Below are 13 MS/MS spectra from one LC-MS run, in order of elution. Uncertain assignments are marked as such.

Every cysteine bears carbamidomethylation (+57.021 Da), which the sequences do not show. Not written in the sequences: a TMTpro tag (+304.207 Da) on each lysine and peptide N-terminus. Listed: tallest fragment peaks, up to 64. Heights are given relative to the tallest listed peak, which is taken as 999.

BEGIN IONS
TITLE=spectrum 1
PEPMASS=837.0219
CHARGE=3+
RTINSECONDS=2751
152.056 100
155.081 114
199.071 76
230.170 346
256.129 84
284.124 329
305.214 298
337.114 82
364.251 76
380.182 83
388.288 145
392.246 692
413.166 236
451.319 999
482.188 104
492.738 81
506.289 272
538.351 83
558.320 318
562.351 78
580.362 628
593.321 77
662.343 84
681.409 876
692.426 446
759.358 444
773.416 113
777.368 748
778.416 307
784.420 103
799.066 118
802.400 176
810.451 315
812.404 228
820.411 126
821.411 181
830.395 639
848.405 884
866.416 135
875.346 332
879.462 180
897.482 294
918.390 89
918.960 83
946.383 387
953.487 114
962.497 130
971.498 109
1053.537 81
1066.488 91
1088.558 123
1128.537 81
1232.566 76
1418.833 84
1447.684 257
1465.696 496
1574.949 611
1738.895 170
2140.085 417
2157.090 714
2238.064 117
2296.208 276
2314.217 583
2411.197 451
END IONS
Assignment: SNSS(+79.97)DAPGEES(+79.97)SSETEK [50%]; or SNSS(+79.97)DAPGEESS(+79.97)SETEK [35%]
Peaks accounted for (first sequence): 155.081 [int(PG)], 284.124 [int(DAP)], 305.214 [intact tag], 364.251 [a1], 392.246 [b1], 413.166 [int(PGEE)], 451.319 [y1], 506.289 [b2], 562.351 [y2-H2O], 580.362 [y2], 593.321 [b3], 662.343 [b4-H3PO4], 681.409 [y3], 777.368 [b5-H3PO4], 810.451 [y4], 848.405 [b6-H3PO4], 875.346 [b5], 897.482 [y5], 918.390 [a6], 946.383 [b6], 1053.537 [y7-H3PO4], 1465.696 [y11-H3PO4]

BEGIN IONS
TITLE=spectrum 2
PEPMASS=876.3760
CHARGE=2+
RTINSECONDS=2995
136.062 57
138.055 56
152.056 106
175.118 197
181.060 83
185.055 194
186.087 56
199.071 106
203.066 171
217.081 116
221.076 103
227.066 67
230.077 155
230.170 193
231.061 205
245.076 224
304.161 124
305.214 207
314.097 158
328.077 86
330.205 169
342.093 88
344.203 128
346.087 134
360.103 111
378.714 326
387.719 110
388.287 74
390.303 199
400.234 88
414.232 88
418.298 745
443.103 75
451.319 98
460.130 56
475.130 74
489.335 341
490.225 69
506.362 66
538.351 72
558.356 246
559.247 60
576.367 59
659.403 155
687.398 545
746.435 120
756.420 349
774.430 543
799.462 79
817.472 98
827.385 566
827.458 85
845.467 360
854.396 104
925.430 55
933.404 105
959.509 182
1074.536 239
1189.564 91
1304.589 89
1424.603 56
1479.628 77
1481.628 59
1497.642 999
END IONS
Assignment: GTEETSWS(+79.97)GEER [40%]; or GTEET(+79.97)SWSGEER [30%]; or GTEETS(+79.97)WSGEER [15%]
Peaks accounted for (first sequence): 175.118 [y1], 304.161 [y2], 305.214 [intact tag], 490.225 [y4], 559.247 [y5-H3PO4], 827.385 [p-H3PO4^2+], 933.404 [y8-H3PO4], 1479.628 [b11-H3PO4]

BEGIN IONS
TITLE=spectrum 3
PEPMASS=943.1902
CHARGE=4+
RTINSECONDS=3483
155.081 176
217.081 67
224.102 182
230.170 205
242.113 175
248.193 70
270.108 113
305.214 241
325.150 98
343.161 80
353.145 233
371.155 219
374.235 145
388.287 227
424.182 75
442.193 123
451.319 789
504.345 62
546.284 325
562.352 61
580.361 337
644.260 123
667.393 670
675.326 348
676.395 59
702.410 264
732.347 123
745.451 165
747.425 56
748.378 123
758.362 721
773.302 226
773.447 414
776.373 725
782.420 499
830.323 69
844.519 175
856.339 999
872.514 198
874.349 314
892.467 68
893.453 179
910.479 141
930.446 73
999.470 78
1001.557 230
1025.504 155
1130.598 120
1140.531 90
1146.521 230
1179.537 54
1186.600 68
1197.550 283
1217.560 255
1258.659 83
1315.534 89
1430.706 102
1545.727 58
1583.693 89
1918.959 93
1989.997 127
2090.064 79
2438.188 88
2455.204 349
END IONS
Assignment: S(+79.97)GDETPGSEAPGDKAVEEQGDDQDSEK [99%]
Peaks accounted for: 155.081 [int(PG)], 217.081 [int(SE)], 224.102 [int(PGS-H2O)], 242.113 [int(PGS)], 270.108 [int(PGD)], 305.214 [intact tag], 343.161 [int(TPGS)], 371.155 [int(PGSE)], 442.193 [int(PGSEA)], 451.319 [y1], 504.345 [int(KA)], 546.284 [b3-H3PO4], 562.352 [y2-H2O], 580.361 [y2], 644.260 [b3], 667.393 [y3], 675.326 [b4-H3PO4], 676.395 [int(GDKA)], 702.410 [int(PGDK)], 773.302 [b4], 773.447 [int(PGDKA)], 776.373 [b5-H3PO4], 782.420 [y4], 856.339 [b5-H2O], 872.514 [int(PGDKAV)], 874.349 [b5], 892.467 [y5-H2O], 893.453 [y5-NH3], 910.479 [y5], 930.446 [b7-H3PO4], 1025.504 [y6], 1140.531 [y7], 1146.521 [b9-H3PO4], 1179.537 [y8-H2O], 1197.550 [y8], 1217.560 [b10-H3PO4], 1315.534 [b10], 1583.693 [y11], 1918.959 [b14-H3PO4], 1989.997 [b15-H3PO4], 2438.188 [y17-NH3], 2455.204 [y17]

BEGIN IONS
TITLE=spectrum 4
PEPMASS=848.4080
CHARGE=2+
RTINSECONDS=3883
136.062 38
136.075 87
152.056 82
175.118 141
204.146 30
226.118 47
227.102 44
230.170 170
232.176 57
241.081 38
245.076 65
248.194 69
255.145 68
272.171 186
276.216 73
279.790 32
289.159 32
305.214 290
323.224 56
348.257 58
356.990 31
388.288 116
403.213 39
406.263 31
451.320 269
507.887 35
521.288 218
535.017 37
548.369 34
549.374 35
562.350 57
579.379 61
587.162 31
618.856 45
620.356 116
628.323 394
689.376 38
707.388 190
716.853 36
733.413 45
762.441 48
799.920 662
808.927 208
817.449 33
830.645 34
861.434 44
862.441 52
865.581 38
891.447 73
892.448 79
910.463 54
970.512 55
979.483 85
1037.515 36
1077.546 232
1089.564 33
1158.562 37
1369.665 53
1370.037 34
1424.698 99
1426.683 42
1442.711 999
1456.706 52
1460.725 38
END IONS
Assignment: TDVSPPS(+79.97)PQMPR [99%]
Peaks accounted for: 175.118 [y1], 255.145 [y2-NH3], 272.171 [y2], 305.214 [intact tag], 403.213 [y3], 406.263 [b1], 521.288 [b2], 620.356 [b3], 628.323 [y5], 689.376 [b4-H2O], 707.388 [b4], 891.447 [y8-H3PO4], 892.448 [y8-H3PO4 isotope], 970.512 [b7-H3PO4], 1077.546 [y10-H3PO4]

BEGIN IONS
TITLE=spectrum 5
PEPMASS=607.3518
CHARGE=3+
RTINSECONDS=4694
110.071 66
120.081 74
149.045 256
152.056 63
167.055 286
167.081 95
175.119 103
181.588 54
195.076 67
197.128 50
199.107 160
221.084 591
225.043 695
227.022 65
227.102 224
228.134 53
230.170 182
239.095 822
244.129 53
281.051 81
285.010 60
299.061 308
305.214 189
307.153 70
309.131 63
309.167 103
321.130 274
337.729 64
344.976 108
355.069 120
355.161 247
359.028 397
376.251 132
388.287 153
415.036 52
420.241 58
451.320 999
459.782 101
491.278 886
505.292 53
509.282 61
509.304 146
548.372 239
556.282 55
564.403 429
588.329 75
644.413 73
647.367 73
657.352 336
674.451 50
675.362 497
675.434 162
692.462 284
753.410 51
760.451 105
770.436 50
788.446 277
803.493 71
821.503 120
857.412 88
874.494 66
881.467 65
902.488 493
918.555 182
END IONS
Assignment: ADPSLNPEQLK [99%]
Peaks accounted for: 199.107 [int(PE-CO)], 227.102 [int(PE)], 228.134 [int(LN)], 305.214 [intact tag], 355.161 [int(PEQ)], 376.251 [b1], 451.320 [y1], 459.782 [y5^2+], 491.278 [b2], 564.403 [y2], 588.329 [b3], 647.367 [a4], 657.352 [b4-H2O], 674.451 [y3-H2O], 675.362 [b4], 675.434 [y3-NH3], 692.462 [y3], 760.451 [a5], 770.436 [b5-H2O], 788.446 [b5], 803.493 [y4-H2O], 821.503 [y4], 874.494 [a6], 902.488 [b6], 918.555 [y5]

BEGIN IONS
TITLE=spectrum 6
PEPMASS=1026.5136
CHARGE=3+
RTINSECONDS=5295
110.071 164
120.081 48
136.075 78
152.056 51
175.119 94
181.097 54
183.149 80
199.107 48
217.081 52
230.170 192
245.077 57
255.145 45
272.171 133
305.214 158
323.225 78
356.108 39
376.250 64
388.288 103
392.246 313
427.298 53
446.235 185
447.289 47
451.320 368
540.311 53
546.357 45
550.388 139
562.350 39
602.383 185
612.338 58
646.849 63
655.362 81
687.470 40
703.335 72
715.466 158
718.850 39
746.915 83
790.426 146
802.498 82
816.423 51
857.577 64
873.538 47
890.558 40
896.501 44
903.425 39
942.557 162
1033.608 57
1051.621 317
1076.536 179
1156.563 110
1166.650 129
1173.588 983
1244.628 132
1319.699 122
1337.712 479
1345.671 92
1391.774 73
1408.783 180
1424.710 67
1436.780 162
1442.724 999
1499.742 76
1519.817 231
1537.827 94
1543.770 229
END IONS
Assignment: SPLLSAS(+79.97)HSGNVTPTAPPYLQESSPR [98%]
Peaks accounted for: 110.071 [imm H], 136.075 [imm Y], 175.119 [y1], 181.097 [int(TP-H2O)], 199.107 [int(TP)], 217.081 [int(ES)], 255.145 [y2-NH3], 272.171 [y2], 305.214 [intact tag], 392.246 [b1], 446.235 [y4], 540.311 [b8-H3PO4^2+], 602.383 [b3], 612.338 [b10-H3PO4^2+], 687.470 [a4], 703.335 [y6], 715.466 [b4], 802.498 [b5], 816.423 [y7], 873.538 [b6], 942.557 [b7-H3PO4], 1076.536 [y9], 1156.563 [y10-NH3], 1166.650 [b9-H3PO4], 1173.588 [y10], 1244.628 [y11], 1337.712 [b11-H3PO4], 1345.671 [y12], 1424.710 [y13-H2O], 1436.780 [b12-H3PO4], 1442.724 [y13], 1537.827 [b13-H3PO4], 1543.770 [y14]

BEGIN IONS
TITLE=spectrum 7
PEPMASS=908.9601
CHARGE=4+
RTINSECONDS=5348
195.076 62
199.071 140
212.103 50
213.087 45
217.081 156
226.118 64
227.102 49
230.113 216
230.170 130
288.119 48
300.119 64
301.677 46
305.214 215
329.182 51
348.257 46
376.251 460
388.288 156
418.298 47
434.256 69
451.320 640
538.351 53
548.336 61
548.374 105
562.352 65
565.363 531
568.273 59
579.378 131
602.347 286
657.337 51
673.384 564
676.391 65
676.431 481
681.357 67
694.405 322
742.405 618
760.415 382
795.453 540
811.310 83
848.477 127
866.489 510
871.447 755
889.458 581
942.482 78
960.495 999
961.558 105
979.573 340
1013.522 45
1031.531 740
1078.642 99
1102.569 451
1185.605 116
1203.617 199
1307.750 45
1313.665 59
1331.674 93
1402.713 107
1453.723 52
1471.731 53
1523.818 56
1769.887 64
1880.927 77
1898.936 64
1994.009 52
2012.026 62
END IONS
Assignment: APEASEAAATQAS(+79.97)PTTQLSETQVLATENK [80%]; or APEASEAAATQASPT(+79.97)TQLSETQVLATENK [5%]; or APEASEAAATQASPTT(+79.97)QLSETQVLATENK [5%]
Peaks accounted for (first sequence): 199.071 [int(SE-H2O)], 212.103 [int(TQ-H2O)], 217.081 [int(SE)], 227.102 [int(PE)], 230.113 [int(TQ)], 288.119 [int(EAS)], 305.214 [intact tag], 329.182 [int(QLS)], 348.257 [a1], 376.251 [b1], 451.320 [y1], 548.336 [y2-NH3], 565.363 [y2], 602.347 [b3], 673.384 [b4], 676.391 [y3-H2O], 694.405 [y3], 742.405 [b5-H2O], 760.415 [b5], 795.453 [y4], 848.477 [y5-H2O], 866.489 [y5], 871.447 [b6-H2O], 889.458 [b6], 942.482 [b7-H2O], 960.495 [b7], 961.558 [y6-H2O], 979.573 [y6], 1013.522 [b8-H2O], 1031.531 [b8], 1078.642 [y7], 1102.569 [b9], 1185.605 [b10-H2O], 1203.617 [b10], 1307.750 [y9], 1313.665 [b11-H2O], 1331.674 [b11], 1402.713 [b12], 1471.731 [b13-H3PO4], 1523.818 [y11], 1898.936 [b17-H3PO4], 2012.026 [b18-H3PO4]

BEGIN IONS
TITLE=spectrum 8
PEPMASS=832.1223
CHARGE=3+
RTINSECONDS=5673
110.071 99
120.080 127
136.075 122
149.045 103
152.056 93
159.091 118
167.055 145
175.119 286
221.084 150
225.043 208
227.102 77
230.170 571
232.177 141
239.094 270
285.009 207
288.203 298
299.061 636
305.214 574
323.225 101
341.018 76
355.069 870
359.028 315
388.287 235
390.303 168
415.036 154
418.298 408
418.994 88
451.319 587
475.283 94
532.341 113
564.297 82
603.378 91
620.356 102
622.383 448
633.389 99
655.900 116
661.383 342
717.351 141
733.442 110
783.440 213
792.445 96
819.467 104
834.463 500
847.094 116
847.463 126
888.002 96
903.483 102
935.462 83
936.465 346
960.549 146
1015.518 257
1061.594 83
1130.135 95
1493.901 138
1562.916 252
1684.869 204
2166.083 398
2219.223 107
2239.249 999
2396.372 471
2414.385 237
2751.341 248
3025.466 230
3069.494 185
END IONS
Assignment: INEWLTKS(+79.97)PDGNK [99%]
Peaks accounted for: 159.091 [imm W], 305.214 [intact tag], 390.303 [a1], 418.298 [b1], 451.319 [y1], 532.341 [b2], 622.383 [y3], 633.389 [a3], 661.383 [b3], 819.467 [a4], 834.463 [y5], 847.463 [b4], 888.002 [b10-H3PO4^2+], 903.483 [y6-H3PO4], 960.549 [b5], 1061.594 [b6], 1493.901 [b7], 1562.916 [b8-H3PO4]

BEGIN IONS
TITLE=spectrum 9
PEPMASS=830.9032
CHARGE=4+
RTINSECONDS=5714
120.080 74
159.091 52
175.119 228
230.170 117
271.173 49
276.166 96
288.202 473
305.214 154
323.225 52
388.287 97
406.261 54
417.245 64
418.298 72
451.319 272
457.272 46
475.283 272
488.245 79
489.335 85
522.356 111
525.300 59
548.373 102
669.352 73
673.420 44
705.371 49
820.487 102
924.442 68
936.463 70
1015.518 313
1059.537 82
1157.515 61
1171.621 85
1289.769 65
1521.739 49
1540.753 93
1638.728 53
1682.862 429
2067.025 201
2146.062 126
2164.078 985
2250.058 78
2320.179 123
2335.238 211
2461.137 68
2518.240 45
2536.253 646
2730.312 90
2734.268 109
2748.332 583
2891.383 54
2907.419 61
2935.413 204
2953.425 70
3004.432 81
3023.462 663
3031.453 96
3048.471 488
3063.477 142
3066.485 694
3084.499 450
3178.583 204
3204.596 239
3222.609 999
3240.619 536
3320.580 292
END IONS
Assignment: TS(+79.97)PDSERPPASEPVWERPWSVEEIR [60%]; or TSPDS(+79.97)ERPPASEPVWERPWSVEEIR [35%]
Peaks accounted for (first sequence): 159.091 [imm W], 175.119 [y1], 271.173 [y2-NH3], 288.202 [y2], 305.214 [intact tag], 406.261 [b1], 417.245 [y3], 475.283 [b2-H3PO4], 1015.518 [y8], 1059.537 [b7-H3PO4], 1157.515 [b7], 1171.621 [y9], 1540.753 [b12-H3PO4], 1638.728 [b12], 1682.862 [y13], 2067.025 [y17], 2146.062 [y18-H2O], 2164.078 [y18], 2320.179 [y19], 2518.240 [y21-H2O], 2536.253 [y21], 2730.312 [y23-H2O], 2748.332 [y23], 2935.413 [b23-H3PO4], 3048.471 [b24-H3PO4], 3320.580 [p]

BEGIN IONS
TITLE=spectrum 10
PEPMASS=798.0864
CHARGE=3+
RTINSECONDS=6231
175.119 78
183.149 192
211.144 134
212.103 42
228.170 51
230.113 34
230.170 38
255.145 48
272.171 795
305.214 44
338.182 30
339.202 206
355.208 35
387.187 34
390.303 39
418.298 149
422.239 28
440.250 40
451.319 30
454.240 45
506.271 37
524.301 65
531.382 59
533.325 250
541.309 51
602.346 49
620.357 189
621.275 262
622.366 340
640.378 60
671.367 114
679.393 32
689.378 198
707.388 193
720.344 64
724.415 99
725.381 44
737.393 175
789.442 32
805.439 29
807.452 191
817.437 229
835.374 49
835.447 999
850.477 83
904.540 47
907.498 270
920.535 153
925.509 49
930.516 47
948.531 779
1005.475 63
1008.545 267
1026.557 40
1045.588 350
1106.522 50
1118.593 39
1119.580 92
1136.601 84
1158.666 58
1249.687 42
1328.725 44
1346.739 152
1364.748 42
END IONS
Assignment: LDSSQLPLQTGLDVPAT(+79.97)PR [99%]
Peaks accounted for: 175.119 [y1], 183.149 [int(LP-CO)], 211.144 [int(LP)], 212.103 [int(QT-H2O)], 230.113 [int(QT)], 255.145 [y2-NH3], 272.171 [y2], 305.214 [intact tag], 339.202 [int(QLP)], 355.208 [y3-H3PO4], 387.187 [int(TGLD)], 390.303 [a1], 418.298 [b1], 440.250 [int(PLQT)], 533.325 [b2], 602.346 [b3-H2O], 620.357 [b3], 621.275 [y5], 622.366 [y6-H3PO4], 679.393 [a4], 689.378 [b4-H2O], 707.388 [b4], 720.344 [y6], 737.393 [y7-H3PO4], 807.452 [a5], 817.437 [b5-H2O], 835.374 [y7], 835.447 [b5], 850.477 [y8-H3PO4], 907.498 [y9-H3PO4], 920.535 [a6], 930.516 [b6-H2O], 948.531 [b6], 1005.475 [y9], 1008.545 [y10-H3PO4], 1045.588 [b7], 1106.522 [y10], 1136.601 [y11-H3PO4], 1158.666 [b8], 1249.687 [y12-H3PO4], 1346.739 [y13-H3PO4]

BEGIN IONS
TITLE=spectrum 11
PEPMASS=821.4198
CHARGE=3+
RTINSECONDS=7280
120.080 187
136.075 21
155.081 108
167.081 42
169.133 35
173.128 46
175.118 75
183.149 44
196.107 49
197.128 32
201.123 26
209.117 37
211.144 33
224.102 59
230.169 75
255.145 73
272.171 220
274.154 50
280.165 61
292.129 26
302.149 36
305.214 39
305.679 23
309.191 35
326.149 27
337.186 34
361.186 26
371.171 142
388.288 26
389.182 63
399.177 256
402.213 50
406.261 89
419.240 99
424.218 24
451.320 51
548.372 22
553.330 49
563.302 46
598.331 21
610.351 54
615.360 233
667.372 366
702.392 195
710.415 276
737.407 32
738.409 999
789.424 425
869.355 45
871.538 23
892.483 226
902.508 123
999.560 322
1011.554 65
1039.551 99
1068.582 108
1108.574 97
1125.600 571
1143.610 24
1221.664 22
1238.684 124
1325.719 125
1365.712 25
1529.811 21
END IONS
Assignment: TFGGAPGFSLGS(+79.97)PLSSPVFPR [99%]
Peaks accounted for: 120.080 [imm F], 155.081 [int(PG)], 169.133 [int(PV-CO)], 173.128 [int(SL-CO)], 175.118 [y1], 183.149 [int(PL-CO)], 197.128 [int(PV)], 201.123 [int(SL)], 211.144 [int(PL)], 255.145 [y2-NH3], 272.171 [y2], 292.129 [int(GFS)], 302.149 [int(PGF)], 305.214 [intact tag], 389.182 [int(PGFS)], 402.213 [y3-NH3], 406.261 [b1], 419.240 [y3], 553.330 [b2], 563.302 [y11-H3PO4^2+], 598.331 [y5-NH3], 610.351 [b3], 615.360 [y5], 667.372 [b4], 702.392 [y6], 710.415 [a5], 738.409 [b5], 789.424 [y7], 892.483 [b7], 902.508 [y8], 999.560 [y9], 1011.554 [a8], 1039.551 [b8], 1068.582 [y10-H3PO4], 1108.574 [b9-H2O], 1125.600 [y11-H3PO4], 1221.664 [b10-H2O], 1238.684 [y12-H3PO4], 1325.719 [y13-H3PO4], 1365.712 [b12-H3PO4], 1529.811 [y15-H3PO4]

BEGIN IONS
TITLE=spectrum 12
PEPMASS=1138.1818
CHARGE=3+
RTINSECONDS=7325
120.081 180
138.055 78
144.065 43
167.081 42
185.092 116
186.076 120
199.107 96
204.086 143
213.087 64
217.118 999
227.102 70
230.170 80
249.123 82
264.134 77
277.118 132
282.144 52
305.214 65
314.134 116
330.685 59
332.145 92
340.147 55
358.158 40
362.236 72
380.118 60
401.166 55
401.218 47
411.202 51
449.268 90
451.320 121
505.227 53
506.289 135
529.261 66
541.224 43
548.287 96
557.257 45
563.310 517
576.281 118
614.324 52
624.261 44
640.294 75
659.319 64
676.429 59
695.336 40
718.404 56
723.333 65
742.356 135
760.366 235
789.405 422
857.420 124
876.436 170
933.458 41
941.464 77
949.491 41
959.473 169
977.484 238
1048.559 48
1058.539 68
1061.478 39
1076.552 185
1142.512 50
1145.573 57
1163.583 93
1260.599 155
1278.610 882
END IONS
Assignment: GSGGPESTVSDPPSFFTT(+79.97)PTSDGVFELDPT [50%]; or GSGGPESTVSDPPSFFTTPTS(+79.97)DGVFELDPT [10%]; or GSGGPESTVSDPPS(+79.97)FFTTPTSDGVFELDPT [10%]; or GSGGPESTVSDPPSFFT(+79.97)TPTSDGVFELDPT [10%]
Peaks accounted for (first sequence): 120.081 [imm F], 167.081 [int(PS-H2O)], 185.092 [int(PS)], 199.107 [y2-H2O], 213.087 [int(DP)], 217.118 [y2], 227.102 [int(PE)], 249.123 [int(FT)], 264.134 [int(PPS-H2O)], 277.118 [int(FE)], 282.144 [int(PPS)], 305.214 [intact tag], 314.134 [y3-H2O], 332.145 [y3], 358.158 [int(ELD)], 362.236 [b1], 380.118 [int(TT(+79.97)P)], 401.166 [int(PTSD)], 449.268 [b2], 505.227 [int(FELD)], 506.289 [b3], 557.257 [int(PTSDGV)], 563.310 [b4], 576.281 [int(PPSFF)], 789.405 [b6], 876.436 [b7], 949.491 [a8], 959.473 [b8-H2O], 977.484 [b8], 1048.559 [a9], 1058.539 [b9-H2O], 1061.478 [y10-H2O], 1076.552 [b9], 1145.573 [b10-H2O], 1163.583 [b10], 1260.599 [b11-H2O], 1278.610 [b11]

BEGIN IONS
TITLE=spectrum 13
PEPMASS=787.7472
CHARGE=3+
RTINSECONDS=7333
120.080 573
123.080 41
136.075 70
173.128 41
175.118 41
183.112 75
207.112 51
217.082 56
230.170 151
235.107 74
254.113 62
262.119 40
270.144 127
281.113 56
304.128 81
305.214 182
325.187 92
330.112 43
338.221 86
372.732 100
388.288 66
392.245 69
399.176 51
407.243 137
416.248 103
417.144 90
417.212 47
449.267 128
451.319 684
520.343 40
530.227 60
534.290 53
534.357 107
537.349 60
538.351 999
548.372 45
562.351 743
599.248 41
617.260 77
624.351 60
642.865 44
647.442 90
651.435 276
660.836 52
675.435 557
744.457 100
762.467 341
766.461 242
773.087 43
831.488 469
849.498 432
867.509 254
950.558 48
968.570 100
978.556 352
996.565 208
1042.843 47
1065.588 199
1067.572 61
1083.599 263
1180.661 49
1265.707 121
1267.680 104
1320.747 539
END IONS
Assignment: SGLLSSFSLS(+79.97)MTDLSK [98%]
Peaks accounted for: 120.080 [imm F], 207.112 [int(SF-CO)], 217.082 [int(TD)], 235.107 [int(SF)], 305.214 [intact tag], 392.245 [b1], 449.267 [b2], 451.319 [y1], 520.343 [y2-H2O], 534.290 [y7-H3PO4^2+], 534.357 [a3], 538.351 [y2], 562.351 [b3], 647.442 [a4], 651.435 [y3], 675.435 [b4], 744.457 [b5-H2O], 762.467 [b5], 766.461 [y4], 831.488 [b6-H2O], 849.498 [b6], 867.509 [y5], 968.570 [a7], 978.556 [b7-H2O], 996.565 [b7], 1065.588 [b8-H2O], 1067.572 [y7-H3PO4], 1083.599 [b8], 1180.661 [y8-H3PO4], 1265.707 [b10-H3PO4], 1267.680 [y9-H3PO4]

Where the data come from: Organism of origin: Mus musculus. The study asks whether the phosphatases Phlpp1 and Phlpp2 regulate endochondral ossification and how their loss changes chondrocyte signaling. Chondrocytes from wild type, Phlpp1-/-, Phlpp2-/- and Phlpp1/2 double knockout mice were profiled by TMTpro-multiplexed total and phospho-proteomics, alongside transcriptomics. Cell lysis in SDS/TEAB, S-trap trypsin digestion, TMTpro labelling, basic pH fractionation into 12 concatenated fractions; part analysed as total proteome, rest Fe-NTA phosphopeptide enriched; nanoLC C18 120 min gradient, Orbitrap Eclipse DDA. Sample details: material: chondrocytes; extract: phosphopeptide enriched (Fe-NTA); fraction: 12. The digestion used trypsin.